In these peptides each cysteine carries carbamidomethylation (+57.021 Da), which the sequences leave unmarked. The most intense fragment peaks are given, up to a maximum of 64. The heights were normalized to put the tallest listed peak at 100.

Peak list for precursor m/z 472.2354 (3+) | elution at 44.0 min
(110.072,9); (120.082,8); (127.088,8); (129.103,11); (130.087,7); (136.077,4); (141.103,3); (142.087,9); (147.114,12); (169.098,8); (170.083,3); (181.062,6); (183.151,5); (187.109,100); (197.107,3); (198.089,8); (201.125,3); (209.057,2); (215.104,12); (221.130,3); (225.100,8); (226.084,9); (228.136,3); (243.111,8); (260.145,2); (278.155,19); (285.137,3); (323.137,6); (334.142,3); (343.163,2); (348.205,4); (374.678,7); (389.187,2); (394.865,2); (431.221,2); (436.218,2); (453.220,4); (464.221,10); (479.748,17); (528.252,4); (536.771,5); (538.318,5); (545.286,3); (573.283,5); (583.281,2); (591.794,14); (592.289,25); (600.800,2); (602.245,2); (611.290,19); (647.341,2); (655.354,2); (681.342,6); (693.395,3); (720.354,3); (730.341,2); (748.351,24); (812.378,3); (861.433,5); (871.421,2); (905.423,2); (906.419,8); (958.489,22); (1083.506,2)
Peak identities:
147.11,y_1 +K
278.16,y_2 +M
464.22,y_4 +GE
611.29,y_5 +F
748.35,y_6 +H
374.68,y_6 2+
861.43,y_7 +L
431.22,y_7 2+
958.49,y_8 +P
479.75,y_8 2+
536.77,y_9 2+ +N
600.80,y_10 2+ +Q
215.10,b_2 +DV
343.16,b_3 +Q
129.10,y_1-H2O
130.09,y_1-NH3
260.15,y_2-H2O
389.19,y_3-H2O
730.34,y_6-H2O
528.25,y_9-NH3 2+
591.79,y_10-H2O 2+
592.29,y_10-NH3 2+
187.11,a_2
228.14,internal VQ
243.11,internal QN
285.14,internal HF
334.14,internal FGE
348.21,internal PLH
681.34,internal PLHFGE
110.07,immonium H
120.08,immonium F
Interpretation: DVQNPLHFGEMK
Confidence in the match: 0.99
Mods: none
Theoretical neutral mass: 1413.6711 Da
Bond coverage: 9 of 11
Protein match: Nuclear pore membrane glycoprotein 210 (NUP210, Q8TEM1)
Neutral mass: 1413.684 Da

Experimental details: The sample derives from Homo sapiens. Fragmented using HCD.